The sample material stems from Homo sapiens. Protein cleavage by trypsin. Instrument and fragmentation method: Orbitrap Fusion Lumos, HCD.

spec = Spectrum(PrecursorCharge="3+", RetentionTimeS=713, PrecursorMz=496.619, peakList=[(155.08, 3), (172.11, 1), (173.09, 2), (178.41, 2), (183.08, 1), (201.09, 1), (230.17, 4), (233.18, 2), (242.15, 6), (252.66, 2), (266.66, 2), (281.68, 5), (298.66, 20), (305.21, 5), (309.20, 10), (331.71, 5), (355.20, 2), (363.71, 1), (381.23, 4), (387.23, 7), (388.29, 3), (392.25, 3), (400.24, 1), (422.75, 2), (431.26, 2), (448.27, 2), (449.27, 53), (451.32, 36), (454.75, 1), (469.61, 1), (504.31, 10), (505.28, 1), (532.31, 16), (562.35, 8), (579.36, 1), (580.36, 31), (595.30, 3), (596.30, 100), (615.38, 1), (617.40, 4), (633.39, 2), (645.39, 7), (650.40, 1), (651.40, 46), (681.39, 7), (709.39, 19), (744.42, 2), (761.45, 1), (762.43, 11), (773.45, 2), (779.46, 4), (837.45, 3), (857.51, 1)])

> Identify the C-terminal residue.
Lysine, written K.

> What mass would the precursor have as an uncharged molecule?
1486.835 Da; that is (m/z − 1.00728) times 3.

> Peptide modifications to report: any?
Yes, the peptide is modified: a TMTpro tag on the N-terminus, oxidation on M3 and a TMTpro tag on K8.

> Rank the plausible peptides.
(tmtpro)-SGM(ox)LQAEK(tmtpro)
Est. probability: 0.99
Also possible: none

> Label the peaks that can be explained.
b(3) (596.30) | b(2) (449.27) | y(3) (651.40) | y(1) (451.32) | y(2) (580.36) | b(4) (709.39) | b(3)-CH4SO (532.31) | y(4)-NH3 (762.43) | y(2)-H2O (562.35) | a(4) (681.39) | b(4)-CH4SO (645.39) | LQ internal (242.15) | tag ion (305.21) | y(2)-H2O^2 (281.68) | y(4) (779.46) | y(4)-H2O^2 (381.23) | b(1) (392.25) | b(5) (837.45) | AE-CO internal (173.09) | y(3)-H2O (633.39) | b(5)-CH4SO (773.45) | b(2)-H2O (431.26) | precursor^2 (744.42) | AE-H2O internal (183.08) | AE internal (201.09) | y(4)-H2O (761.45)